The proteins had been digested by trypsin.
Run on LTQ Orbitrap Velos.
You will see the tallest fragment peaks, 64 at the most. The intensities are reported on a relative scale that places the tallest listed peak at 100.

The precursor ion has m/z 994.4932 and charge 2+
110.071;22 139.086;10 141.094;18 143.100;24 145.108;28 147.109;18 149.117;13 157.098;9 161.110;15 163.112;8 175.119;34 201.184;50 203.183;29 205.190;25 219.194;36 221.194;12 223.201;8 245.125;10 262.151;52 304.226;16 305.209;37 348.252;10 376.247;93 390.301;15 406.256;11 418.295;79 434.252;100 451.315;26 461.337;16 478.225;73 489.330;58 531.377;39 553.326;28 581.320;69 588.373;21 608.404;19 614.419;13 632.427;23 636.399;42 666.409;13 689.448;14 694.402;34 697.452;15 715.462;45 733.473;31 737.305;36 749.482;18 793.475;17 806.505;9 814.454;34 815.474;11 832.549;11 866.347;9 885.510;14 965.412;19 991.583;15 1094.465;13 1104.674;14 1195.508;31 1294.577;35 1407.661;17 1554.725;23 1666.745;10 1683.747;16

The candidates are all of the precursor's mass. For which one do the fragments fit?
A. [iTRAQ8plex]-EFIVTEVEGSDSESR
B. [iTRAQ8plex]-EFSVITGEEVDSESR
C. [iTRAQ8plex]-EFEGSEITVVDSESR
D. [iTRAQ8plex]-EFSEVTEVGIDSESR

Answer: A, [iTRAQ8plex]-EFIVTEVEGSDSESR.

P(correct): 99%
Explained peaks: 175.119 [y1+], 262.151 [y2+], 478.225 [y4+], 737.305 [y7+], 866.347 [y8+], 965.412 [y9+], 1094.465 [y10+], 1195.508 [y11+], 1294.577 [y12+], 1407.661 [y13+], 1554.725 [y14+], 434.252 [b1+], 581.320 [b2+], 694.402 [b3+], 793.475 [b4+], 245.125 [y2-NH3+], 406.256 [a1+], 553.326 [a2+], 666.409 [a3+]